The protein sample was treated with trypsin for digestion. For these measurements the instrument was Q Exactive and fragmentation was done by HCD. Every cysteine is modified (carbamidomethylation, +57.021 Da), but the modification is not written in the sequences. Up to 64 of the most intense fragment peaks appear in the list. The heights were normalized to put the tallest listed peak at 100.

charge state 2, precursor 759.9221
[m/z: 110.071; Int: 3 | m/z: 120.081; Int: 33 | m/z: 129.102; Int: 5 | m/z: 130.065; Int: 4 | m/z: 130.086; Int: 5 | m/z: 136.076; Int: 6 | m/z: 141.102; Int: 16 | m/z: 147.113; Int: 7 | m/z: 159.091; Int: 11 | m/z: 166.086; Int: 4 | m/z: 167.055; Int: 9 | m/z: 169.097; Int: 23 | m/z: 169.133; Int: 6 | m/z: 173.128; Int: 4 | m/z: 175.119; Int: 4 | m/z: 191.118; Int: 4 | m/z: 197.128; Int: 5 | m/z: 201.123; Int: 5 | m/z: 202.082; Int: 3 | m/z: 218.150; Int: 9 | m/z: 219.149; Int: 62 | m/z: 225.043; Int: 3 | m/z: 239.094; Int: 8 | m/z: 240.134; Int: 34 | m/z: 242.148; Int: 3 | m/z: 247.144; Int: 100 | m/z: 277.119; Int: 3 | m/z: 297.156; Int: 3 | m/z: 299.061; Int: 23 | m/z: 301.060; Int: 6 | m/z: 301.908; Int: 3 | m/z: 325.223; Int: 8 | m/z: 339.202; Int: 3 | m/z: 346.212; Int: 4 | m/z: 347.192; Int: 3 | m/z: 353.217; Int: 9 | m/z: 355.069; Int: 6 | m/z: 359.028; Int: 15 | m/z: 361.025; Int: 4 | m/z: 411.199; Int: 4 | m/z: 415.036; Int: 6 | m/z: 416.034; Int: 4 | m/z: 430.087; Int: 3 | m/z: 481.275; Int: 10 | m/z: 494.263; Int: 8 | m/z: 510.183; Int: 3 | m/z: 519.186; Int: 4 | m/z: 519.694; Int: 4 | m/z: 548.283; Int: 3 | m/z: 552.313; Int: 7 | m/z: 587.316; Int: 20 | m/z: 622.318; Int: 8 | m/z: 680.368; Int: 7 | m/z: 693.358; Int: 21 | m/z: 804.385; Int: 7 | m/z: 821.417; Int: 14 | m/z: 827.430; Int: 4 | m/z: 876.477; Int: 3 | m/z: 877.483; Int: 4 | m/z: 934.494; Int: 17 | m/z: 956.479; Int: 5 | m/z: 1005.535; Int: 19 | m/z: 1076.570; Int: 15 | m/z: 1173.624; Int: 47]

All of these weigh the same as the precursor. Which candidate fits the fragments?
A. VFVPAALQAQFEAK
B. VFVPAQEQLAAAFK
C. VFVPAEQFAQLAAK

A, peptide VFVPAALQAQFEAK.

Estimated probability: 0.99
Ions assigned: F immonium = 120.08 | y1-H2O = 129.10 | y1-NH3 = 130.09 | int(PA-CO) = 141.10 | y1 = 147.11 | int(PA) = 169.10 | int(VP-CO) = 169.13 | int(VP) = 197.13 | y2-NH3 = 201.12 | y2 = 218.15 | a2 = 219.15 | int(PAA) = 240.13 | int(LQ) = 242.15 | b2 = 247.14 | int(FE) = 277.12 | int(VPAA) = 339.20 | b3 = 346.21 | y3 = 347.19 | int(PAAL) = 353.22 | int(PAALQ) = 481.28 | y4 = 494.26 | int(PAALQA) = 552.31 | y11²⁺ = 587.32 | y5 = 622.32 | y6 = 693.36 | y7-NH3 = 804.39 | y7 = 821.42 | y8 = 934.49 | y9 = 1005.54 | y10 = 1076.57 | y11 = 1173.62